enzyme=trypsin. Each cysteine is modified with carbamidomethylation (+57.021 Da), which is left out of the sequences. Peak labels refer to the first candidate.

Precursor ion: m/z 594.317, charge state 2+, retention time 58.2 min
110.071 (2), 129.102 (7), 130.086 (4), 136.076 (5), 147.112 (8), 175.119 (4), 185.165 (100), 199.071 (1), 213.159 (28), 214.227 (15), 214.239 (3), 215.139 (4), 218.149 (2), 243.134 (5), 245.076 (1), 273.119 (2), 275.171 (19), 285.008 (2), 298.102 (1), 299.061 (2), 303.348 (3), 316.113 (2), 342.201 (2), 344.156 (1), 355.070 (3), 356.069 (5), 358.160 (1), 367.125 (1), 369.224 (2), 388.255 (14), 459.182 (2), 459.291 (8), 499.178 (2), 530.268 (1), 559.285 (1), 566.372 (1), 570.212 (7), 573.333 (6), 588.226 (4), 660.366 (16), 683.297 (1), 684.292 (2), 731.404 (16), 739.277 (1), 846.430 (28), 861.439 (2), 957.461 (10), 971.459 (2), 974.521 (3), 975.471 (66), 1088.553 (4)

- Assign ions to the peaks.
  - y1, 147.112
- y2, 218.149
- y3, 275.171
- y4, 388.255
- y5, 459.291
- y6, 573.333
- y7, 660.366
- y8, 731.404
- y9, 846.430
- y10, 975.471
- y11, 1088.553
- b2, 213.159
- b3, 342.201
- y1-H2O, 129.102
- y1-NH3, 130.086
- y10-H2O, 957.461
- a2, 185.165
- int. IE-CO, 215.139
- int. IE, 243.134
- int. ED, 245.076
- int. ASN, 273.119
- int. EDA-H2O, 298.102
- int. EDA, 316.113
- int. ASNA, 344.156
- int. IED, 358.160

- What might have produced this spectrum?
  VIEDASNALGAK - 99%

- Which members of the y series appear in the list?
  y1, y2, y3, y4, y5, y6, y7, y8, y9, y10 and y11.